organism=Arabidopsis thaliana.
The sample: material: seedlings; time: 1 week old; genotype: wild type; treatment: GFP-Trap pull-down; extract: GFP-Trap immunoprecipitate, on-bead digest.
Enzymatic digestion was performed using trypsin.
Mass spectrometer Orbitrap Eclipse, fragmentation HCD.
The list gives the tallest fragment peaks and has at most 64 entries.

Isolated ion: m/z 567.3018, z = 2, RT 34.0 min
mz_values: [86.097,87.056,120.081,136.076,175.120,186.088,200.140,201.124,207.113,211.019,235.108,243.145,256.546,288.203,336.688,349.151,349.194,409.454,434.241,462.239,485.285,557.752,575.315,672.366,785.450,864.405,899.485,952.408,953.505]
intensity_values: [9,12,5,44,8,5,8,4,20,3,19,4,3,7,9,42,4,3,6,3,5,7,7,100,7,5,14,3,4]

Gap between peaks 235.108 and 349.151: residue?
The distance between the peaks is 114.043, which fits the residue mass of asparagine (N), 114.043.

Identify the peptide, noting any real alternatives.
YANLPASEIR
Est. probability: 0.99
Alternative assignments: nothing close

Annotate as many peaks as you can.
  86.10 Imm-L/I
  87.06 Imm-N
  136.08 Imm-Y
  175.12 y1
  186.09 int(AN)
  207.11 a2
  235.11 b2
  288.20 y2
  336.69 y6^2
  349.15 b3
  434.24 a4
  462.24 b4
  575.32 y5
  672.37 y6
  785.45 y7
  899.49 y8
  953.51 y9-NH3

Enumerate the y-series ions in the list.
y1, y2, y5, y6, y7 and y8.

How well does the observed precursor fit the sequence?
Theoretical m/z 567.3011; mass error +1.2 ppm.